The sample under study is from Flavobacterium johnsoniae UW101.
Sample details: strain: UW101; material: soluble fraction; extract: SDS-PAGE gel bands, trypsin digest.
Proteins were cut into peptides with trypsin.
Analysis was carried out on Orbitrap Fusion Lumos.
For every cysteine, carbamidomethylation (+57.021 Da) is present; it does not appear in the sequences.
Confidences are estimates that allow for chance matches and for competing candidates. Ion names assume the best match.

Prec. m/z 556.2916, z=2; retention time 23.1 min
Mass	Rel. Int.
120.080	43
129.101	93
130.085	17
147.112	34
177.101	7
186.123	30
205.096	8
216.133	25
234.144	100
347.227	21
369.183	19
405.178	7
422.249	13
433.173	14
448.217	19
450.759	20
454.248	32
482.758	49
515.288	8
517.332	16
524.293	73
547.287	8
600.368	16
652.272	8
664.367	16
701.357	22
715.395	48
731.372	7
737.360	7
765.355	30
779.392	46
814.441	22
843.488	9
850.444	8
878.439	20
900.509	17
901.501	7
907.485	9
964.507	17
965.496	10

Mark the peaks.
147.11 [y1 +K]; 234.14 [y2 +S]; 347.23 [y3 +I]; 517.33 [y5 +GL]; 664.37 [y6 +M[Oxidation]]; 779.39 [y7 +D]; 907.49 [y8 +K]; 454.25 [y8++]; 964.51 [y9 +G]; 482.76 [y9++]; 205.10 [b2 +FG]; 448.22 [b4 +KD]; 652.27 [b6 +M[Oxidation]G]; 765.36 [b7 +L]; 878.44 [b8 +I]; 129.10 [y1-H2O]; 130.09 [y1-NH3]; 216.13 [y2-H2O]; 600.37 [y6-CH4SO]; 715.40 [y7-CH4SO]; 843.49 [y8-CH4SO]; 422.25 [y8-CH4SO++]; 900.51 [y9-CH4SO]; 450.76 [y9-CH4SO++]; 701.36 [b7-CH4SO]; 814.44 [b8-CH4SO]; 177.10 [a2]; 737.36 [a7]; 850.44 [a8]; 524.29 [precursor-CH4SO++]; 547.29 [precursor-H2O++]; 186.12 [internal GK]; 433.17 [internal DM[Oxidation]GL]; 120.08 [imm. F]

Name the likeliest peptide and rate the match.
FGKDM[Oxidation]GLISK
Match probability: 99%
Close rivals: none close

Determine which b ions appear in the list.
b2, b4, b6, b7 and b8.